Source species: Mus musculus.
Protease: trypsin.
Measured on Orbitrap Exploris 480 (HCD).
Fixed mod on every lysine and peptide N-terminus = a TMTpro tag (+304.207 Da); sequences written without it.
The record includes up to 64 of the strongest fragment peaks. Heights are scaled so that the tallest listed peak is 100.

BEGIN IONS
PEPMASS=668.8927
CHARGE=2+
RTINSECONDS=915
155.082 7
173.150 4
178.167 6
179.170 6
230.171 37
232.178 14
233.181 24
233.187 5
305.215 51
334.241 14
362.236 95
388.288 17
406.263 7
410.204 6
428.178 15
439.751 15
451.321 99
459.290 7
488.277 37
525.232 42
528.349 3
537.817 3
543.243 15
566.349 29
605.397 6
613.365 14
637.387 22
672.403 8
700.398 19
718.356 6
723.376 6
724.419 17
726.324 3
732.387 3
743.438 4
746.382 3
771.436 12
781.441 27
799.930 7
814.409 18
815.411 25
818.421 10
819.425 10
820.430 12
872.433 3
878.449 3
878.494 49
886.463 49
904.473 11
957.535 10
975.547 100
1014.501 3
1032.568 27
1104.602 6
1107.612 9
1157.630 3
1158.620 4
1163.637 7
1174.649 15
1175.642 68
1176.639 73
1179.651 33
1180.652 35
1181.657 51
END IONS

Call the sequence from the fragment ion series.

With a charge of 2+, the precursor at m/z 668.8927 amounts to 1335.771 Da as a neutral molecule.

y series, reading in from the C-terminus, initial value water plus a proton (19.018):
y1 451.321: +432.303 = K(+304.21)
y2 566.349: +115.028 = D
y3 637.387: +71.038 = A
y4 724.419: +87.032 = S
y5 781.441: +57.022 = G
y6 878.494: +97.053 = P
y7 975.547: +97.053 = P
What remains between the final y ion and the whole peptide (MH+)? 361.23 = G with the terminal +304.21

b ladder, read from the N-terminal end, beginning with a proton (1.007):
b1 362.236: +361.229 = G with the terminal +304.21
b2 459.290: +97.054 = P
b4 613.365: +154.075 = a gap that could be G + P
b5 700.398: +87.033 = S
b6 771.436: +71.038 = A
b7 886.463: +115.027 = D
Beyond the last b ion, up to the whole peptide (MH+, less water): 432.30 = K(+304.21)

Answer: the peptide is GPPGSADK, with calculated mass 1335.764 Da.

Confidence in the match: 0.99
Identified fragments: [(451.32, "y1"), (566.35, "y2"), (637.39, "y3"), (724.42, "y4"), (781.44, "y5"), (878.49, "y6"), (439.75, "y6++"), (975.55, "y7"), (488.28, "y7++"), (362.24, "b1"), (459.29, "b2"), (613.37, "b4"), (700.40, "b5"), (771.44, "b6"), (886.46, "b7"), (957.54, "y7-H2O"), (334.24, "a1"), (528.35, "a3"), (672.40, "a5"), (743.44, "a6"), (155.08, "int(PG)"), (410.20, "int(PPGSA)"), (428.18, "int(PGSAD)"), (525.23, "int(PPGSAD)"), (305.22, "cleaved tag")]